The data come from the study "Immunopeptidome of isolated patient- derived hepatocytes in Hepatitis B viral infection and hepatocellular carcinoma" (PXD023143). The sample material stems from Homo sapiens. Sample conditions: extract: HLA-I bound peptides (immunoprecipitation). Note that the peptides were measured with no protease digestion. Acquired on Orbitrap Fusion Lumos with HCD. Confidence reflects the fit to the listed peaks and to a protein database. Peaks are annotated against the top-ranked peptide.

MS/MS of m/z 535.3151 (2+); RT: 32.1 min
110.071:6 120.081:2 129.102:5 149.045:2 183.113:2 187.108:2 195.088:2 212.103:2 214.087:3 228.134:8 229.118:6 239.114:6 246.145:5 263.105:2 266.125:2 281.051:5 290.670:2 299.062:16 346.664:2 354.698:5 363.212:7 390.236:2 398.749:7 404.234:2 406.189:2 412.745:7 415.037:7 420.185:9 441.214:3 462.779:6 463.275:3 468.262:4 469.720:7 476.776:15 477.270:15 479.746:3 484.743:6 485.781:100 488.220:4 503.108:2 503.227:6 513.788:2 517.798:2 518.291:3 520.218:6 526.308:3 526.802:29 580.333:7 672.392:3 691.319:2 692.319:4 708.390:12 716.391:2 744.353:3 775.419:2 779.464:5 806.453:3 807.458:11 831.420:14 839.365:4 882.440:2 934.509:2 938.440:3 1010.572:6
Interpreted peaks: y2 +QV = 246.145, b6 2+ = 363.212, b7 2+ +V = 412.745, b8 2+ +Q = 476.776, y2-H2O = 228.134, y2-NH3 = 229.118, b5-NH3 = 580.333, b5-NH3 2+ = 290.670, b6-NH3 = 708.390, b6-NH3 2+ = 354.698, b7-NH3 = 807.458, b7-NH3 2+ = 404.234, b8-NH3 2+ = 468.262, p-H2O 2+ = 526.308, p-NH3 2+ = 526.802
Leading candidate: RRQGVQVQV 90%
Modifications: none | Elemental formula: C44H80N18O13 | Monoisotopic mass: 1068.6152 Da | Precursor mass error: +0.4 ppm | Intensity explained: 28% | Cleavages seen: 3 of 8 | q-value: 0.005 | Protein match: Fatty acid synthase (FASN, P49327) | Position in protein: 1933-1941 | Species: Homo sapiens | Stretches of unproven order: R1-Q6